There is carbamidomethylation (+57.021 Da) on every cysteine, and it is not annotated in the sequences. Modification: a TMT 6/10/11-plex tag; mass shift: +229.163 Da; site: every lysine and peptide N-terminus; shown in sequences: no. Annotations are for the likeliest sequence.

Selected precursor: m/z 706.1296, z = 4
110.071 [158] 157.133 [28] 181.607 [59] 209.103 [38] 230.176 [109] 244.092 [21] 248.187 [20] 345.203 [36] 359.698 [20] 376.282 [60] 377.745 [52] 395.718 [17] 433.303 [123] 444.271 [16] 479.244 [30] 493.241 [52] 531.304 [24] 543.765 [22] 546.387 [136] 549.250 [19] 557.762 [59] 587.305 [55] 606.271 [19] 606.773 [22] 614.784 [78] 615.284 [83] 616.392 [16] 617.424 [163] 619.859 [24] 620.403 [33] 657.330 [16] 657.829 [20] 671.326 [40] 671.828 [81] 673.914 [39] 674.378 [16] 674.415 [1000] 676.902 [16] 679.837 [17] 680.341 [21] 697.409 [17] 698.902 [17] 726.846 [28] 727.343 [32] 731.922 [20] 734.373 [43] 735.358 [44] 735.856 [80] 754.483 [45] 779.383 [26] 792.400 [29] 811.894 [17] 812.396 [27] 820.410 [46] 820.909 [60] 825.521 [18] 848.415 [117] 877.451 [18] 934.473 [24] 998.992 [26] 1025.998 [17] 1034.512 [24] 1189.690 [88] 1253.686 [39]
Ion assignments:
376.28,y1
433.30,y2
546.39,y3
617.42,y4
754.48,y5
377.75,y5++
825.52,y6
619.86,y10++
587.31,b3
734.37,b4
848.42,b5
493.24,b6++
557.76,b7++
614.78,b8++
671.33,b9++
735.86,b10++
792.40,b11++
820.91,b12++
877.45,b13++
934.47,b14++
998.99,b15++
1034.51,b16++
731.92,y12-H2O++
549.25,b7-NH3++
606.27,b8-NH3++
726.85,b10-H2O++
727.34,b10-NH3++
811.89,b12-H2O++
812.40,b12-NH3++
1026.00,b16-NH3++
110.07,H immonium
606.77,b8-NH3++ isotope
615.28,b8++ isotope
Match: NNEFNHENLQ[Deamidated]LGINEAHALGK, 0.40; alternatively NNEFNHEN[Deamidated]LQLGINEAHALGK, 0.25; alternatively NNEFNHENLQLGIN[Deamidated]EAHALGK, 0.15; alternatively NNEFNHENLQLGINEAHALGK picked at isotope +1, 0.10
From protein: tRNA hydroxylation protein P (trhP, P76403) | Neutral mass: 2820.489 Da

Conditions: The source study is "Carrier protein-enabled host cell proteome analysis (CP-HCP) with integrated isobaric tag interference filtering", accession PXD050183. Taxonomy: Escherichia coli. Recorded for this sample: strain: DH5-alpha; material: cell lysate digest; medium: LB broth. The sample was digested using trypsin. The spectra come from Orbitrap Fusion, and fragmentation was by HCD.